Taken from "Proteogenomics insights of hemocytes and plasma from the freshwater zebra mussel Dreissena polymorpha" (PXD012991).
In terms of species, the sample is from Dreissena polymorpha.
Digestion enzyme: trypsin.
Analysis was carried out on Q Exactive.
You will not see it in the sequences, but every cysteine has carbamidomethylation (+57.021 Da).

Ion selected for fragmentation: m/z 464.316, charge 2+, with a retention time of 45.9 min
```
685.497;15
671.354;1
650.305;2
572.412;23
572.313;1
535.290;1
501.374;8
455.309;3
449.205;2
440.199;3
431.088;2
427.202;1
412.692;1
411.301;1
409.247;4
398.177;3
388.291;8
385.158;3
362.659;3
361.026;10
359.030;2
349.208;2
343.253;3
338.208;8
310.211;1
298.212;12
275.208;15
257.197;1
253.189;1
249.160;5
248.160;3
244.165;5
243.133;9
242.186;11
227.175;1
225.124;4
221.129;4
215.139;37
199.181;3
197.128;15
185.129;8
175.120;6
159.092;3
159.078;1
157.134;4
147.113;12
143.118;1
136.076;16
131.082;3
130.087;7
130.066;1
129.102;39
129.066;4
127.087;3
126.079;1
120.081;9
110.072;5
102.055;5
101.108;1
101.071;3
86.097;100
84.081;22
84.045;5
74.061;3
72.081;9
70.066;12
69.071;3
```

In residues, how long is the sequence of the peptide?
8 residues.

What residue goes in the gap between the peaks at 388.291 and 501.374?
The two peaks differ by 113.083; this matches leucine or isoleucine (L/I), residue mass 113.084.

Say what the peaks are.
147.113 -> y1+ +K, 275.208 -> y2+ +K, 388.291 -> y3+ +L, 501.374 -> y4+ +L, 572.412 -> y5+ +A, 685.497 -> y6+ +I, 343.253 -> y6++, 243.133 -> b2+ +EI, 129.102 -> y1-H2O+, 130.087 -> y1-NH3+, 257.197 -> y2-H2O+, 225.124 -> b2-H2O+, 338.208 -> b3-H2O+, 409.247 -> b4-H2O+, 102.055 -> a1+, 215.139 -> a2+, 455.309 -> p-H2O++, 157.134 -> int IA-CO, 185.129 -> int IA, 199.181 -> int II-CO, 227.175 -> int II, 242.186 -> int LK, 298.212 -> int IIA, 84.045 -> immonium E-H2O, 84.081 -> immonium K-NH3, 86.097 -> immonium L/I, 101.108 -> immonium K

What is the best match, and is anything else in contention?
EIIALLKK 99%